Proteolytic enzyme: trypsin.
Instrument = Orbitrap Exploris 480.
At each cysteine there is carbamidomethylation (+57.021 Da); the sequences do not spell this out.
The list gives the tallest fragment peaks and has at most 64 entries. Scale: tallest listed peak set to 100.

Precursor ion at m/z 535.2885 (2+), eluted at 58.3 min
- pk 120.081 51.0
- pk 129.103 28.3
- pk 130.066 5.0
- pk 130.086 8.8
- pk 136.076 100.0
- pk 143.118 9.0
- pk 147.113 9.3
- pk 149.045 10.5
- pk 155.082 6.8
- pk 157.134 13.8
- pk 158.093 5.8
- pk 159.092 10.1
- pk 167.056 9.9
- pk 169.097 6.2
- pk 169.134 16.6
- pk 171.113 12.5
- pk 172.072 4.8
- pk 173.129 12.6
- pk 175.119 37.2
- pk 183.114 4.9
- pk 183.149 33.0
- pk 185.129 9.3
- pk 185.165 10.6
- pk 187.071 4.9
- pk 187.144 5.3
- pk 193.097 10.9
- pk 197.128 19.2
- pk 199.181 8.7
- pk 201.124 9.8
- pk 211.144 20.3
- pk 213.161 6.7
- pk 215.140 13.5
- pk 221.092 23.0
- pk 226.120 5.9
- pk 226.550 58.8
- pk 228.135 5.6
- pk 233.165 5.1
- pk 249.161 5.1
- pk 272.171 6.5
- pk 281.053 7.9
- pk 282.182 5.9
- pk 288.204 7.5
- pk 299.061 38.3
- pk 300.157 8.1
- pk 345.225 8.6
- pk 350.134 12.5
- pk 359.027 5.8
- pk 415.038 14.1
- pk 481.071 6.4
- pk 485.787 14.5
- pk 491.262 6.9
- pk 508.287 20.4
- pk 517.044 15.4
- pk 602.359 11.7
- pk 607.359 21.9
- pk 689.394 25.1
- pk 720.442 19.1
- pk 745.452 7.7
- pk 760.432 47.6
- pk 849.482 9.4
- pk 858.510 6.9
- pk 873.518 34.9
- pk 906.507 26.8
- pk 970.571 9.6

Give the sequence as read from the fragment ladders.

The 2+ precursor ion, m/z 535.2885, has neutral mass 1068.562 Da.

Reading the y ions from the C-terminus, with water plus a proton (19.018) as the start:
y1 175.119: +156.101 = R
y2 288.204: +113.085 = L/I
y3 345.225: +57.021 = G
y4 508.287: +163.062 = Y
y5 607.359: +99.072 = V
y6 720.442: +113.083 = L/I
y7 849.482: +129.040 = E
y8 906.507: +57.025 = G
Beyond the last y ion, up to the whole peptide (MH+): 163.06 = Y

b series | from N-terminus | start H+ (1.007):
b2 221.092: +220.085 = a gap that fits G + Y (order open)
b3 350.134: +129.042 = E

The peptide that matches is YGELVYGLR, with a calculated mass of 1068.560 Da. These steps cannot tell L from I.

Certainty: confident, 99%
Peak identities: 136.076 imm(Y); 158.093 y1-NH3; 175.119 y1; 193.097 a2; 221.092 b2; 288.204 y2; 300.157 internal GEL; 345.225 y3; 350.134 b3; 491.262 y4-NH3; 508.287 y4; 607.359 y5; 720.442 y6; 849.482 y7; 906.507 y8